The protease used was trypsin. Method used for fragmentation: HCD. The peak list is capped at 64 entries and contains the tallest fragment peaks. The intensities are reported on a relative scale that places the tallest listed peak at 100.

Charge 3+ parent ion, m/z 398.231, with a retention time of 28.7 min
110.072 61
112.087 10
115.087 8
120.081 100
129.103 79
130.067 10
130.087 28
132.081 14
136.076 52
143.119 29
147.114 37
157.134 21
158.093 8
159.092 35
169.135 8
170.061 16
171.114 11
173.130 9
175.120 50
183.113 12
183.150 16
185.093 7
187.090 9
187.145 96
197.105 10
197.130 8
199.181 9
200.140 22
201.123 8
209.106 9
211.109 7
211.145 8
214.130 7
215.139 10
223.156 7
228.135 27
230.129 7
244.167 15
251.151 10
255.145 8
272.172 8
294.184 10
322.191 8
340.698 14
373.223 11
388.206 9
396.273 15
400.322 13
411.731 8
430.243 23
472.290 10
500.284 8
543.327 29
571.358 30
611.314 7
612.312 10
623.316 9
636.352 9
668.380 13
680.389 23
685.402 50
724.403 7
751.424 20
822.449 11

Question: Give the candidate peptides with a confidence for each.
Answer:
#1 TINLAHLSAPR (very strong)

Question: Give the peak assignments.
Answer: y1 = 175.12, y2 = 272.17, y4 = 430.24, y5 = 543.33, y6 = 680.39, y6++ = 340.70, y7 = 751.42, b2 = 215.14, y1-NH3 = 158.09, y2-NH3 = 255.15, b2-H2O = 197.13, b7-H2O++ = 373.22, a2 = 187.15, internal LAH = 322.19, imm. H = 110.07, imm. R-NH3 = 112.09

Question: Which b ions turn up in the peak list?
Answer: b2.

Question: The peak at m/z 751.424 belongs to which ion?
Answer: Peak m/z 751.424 -> y7: the last 7 residues (AHLSAPR), charge 1+.

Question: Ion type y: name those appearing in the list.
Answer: y1, y2, y4, y5, y6 and y7.

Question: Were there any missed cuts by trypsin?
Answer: There are none.